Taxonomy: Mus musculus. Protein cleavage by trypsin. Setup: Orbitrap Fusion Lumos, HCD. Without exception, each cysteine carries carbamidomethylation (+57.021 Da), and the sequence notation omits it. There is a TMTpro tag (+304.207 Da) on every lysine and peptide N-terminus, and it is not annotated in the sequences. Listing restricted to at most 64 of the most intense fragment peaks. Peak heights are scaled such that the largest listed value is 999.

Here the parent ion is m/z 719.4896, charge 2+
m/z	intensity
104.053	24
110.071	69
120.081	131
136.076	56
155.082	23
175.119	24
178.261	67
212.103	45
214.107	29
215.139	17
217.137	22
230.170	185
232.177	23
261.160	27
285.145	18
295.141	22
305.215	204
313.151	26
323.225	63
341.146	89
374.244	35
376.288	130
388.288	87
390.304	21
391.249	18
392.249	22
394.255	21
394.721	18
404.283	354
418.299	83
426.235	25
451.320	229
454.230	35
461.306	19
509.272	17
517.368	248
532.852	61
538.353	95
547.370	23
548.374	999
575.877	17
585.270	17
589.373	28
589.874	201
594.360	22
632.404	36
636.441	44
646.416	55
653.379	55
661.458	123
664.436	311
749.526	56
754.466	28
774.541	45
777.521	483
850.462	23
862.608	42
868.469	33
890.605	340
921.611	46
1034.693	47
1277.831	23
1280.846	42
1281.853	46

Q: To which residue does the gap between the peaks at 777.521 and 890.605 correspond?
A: Gap: 113.084 | Match: leucine or isoleucine (L/I) | Residue mass: 113.084

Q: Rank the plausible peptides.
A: VLFLIPK
Assignment confidence: 0.99

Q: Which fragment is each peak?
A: 120.081 = F immonium; 261.160 = internal LF; 305.215 = tag ion; 374.244 = internal LFL; 376.288 = a1; 404.283 = b1; 451.320 = y1; 461.306 = y5^2; 517.368 = b2; 548.374 = y2; 636.441 = a3; 661.458 = y3; 664.436 = b3; 749.526 = a4; 774.541 = y4; 777.521 = b4; 862.608 = a5; 890.605 = b5; 921.611 = y5; 1034.693 = y6

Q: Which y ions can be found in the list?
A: y1, y2, y3, y4, y5 and y6.

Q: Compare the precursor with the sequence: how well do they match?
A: The calculated value is m/z 719.4881, and the resulting error is +2.1 ppm.

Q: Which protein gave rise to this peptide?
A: Serine/threonine-protein kinase 24 (Stk24, Q99KH8), residues 227 to 233; number of other genes with the same peptide: 2.

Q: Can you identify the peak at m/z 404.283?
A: The signal at m/z 404.283 is annotated b1: the first residue (V), charge 1+.